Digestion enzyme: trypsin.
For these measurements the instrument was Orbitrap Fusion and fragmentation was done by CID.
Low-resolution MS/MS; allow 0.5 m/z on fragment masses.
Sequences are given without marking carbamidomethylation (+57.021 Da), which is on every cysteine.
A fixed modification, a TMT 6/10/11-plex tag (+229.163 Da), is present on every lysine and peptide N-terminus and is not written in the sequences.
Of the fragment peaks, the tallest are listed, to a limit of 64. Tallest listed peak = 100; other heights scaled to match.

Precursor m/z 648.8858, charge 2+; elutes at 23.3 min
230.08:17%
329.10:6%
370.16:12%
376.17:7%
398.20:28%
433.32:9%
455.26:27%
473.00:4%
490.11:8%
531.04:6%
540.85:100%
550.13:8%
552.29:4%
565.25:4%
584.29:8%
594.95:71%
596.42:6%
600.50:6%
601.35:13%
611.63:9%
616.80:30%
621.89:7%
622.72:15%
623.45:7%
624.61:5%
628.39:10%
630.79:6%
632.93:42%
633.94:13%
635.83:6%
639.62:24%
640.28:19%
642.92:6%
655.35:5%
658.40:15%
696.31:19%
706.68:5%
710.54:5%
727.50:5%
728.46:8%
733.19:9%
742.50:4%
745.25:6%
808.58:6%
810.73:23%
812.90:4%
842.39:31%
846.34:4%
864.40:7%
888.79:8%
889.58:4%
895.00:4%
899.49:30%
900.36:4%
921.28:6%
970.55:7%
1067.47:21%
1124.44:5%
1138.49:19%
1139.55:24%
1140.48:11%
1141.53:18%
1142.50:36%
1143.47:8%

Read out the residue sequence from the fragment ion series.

The uncharged mass of the precursor at m/z 648.8858 (2+) is 1295.757 Da.

y fragments, read from the C-terminus, starting with one water and one proton (19.018):
y1 376.17: +357.15 = K(+229.16)
y2 433.32: +57.15 = G
y4 601.35: +168.03 = perhaps A + P (order unknown)
y5 658.40: +57.05 = G
y7 842.39: +183.99 = perhaps A + L/I, or P + S (order unknown)
y8 899.49: +57.10 = G
y9 970.55: +71.06 = A
MH+ - last y ion: 326.21 = P with the terminal +229.16

b ladder as read from the N-terminus, with a proton (1.007) as the base:
b2 398.20: +397.19 = perhaps A + P, after taking off the terminal +229.16 (order unknown)
b3 455.26: +57.06 = G
b4 552.29: +97.03 = P
b6 696.31: +144.02 = perhaps G + S (order unknown)
b8 864.40: +168.09 = perhaps A + P (order unknown)
From the final b ion to the whole peptide (MH+ minus water): 414.35 = perhaps G + K(+229.16) (order unknown)

From b 552.29, y 658.40 and the neutral mass: 87.08 = S

Putting the steps together: PAGPSG[168.09]GK. This is not a full sequence.

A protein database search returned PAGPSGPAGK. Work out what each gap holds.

PA weighs 168.090, for the gap of 168.09.
Peptide mass: 1295.760 Da (calculated).

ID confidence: confident
Explained peaks: 376.17 (y1 +K) | 433.32 (y2 +G) | 601.35 (y4 +PA) | 658.40 (y5 +G) | 842.39 (y7 +PS) | 899.49 (y8 +G) | 970.55 (y9 +A) | 398.20 (b2 +PA) | 455.26 (b3 +G) | 552.29 (b4 +P) | 696.31 (b6 +SG) | 864.40 (b8 +PA) | 584.29 (y4-NH3) | 727.50 (y6-H2O) | 728.46 (y6-NH3) | 846.34 (b8-H2O) | 370.16 (a2) | 900.36 (y8 13C)